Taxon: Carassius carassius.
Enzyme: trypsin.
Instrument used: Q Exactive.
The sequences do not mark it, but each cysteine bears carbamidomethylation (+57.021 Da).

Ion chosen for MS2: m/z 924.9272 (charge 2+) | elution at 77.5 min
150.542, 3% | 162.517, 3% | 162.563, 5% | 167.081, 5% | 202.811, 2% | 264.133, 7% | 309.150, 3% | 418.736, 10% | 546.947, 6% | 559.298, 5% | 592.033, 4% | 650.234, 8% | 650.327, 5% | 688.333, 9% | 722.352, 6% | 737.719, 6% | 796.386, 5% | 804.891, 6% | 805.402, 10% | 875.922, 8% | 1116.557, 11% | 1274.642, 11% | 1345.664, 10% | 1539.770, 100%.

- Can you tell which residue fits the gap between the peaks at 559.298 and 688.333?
  With a residue mass of 129.043, glutamate (E) matches the gap of 129.035.

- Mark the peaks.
  y4 at 559.30; y5 at 688.33; y9 at 1116.56; y11 at 1274.64; y12 at 1345.66; y14 at 1539.77; y15-98(2+) at 804.89; b4-98 at 309.15; b9-98 at 722.35

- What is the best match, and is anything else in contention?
  #1 AAS(+79.97)PPASASDLIEQQQR	99%

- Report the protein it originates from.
  Striatin-interacting protein 1 homolog (LOC113040607, A0A6P6JA04, Carassius auratus), residues 348 to 364; it is shared, with other genes numbering 3.

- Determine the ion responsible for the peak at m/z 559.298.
  m/z 559.298 = y4; the last 4 residues (QQQR), charge 1+.

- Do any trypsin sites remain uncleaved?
  The peptide contains none.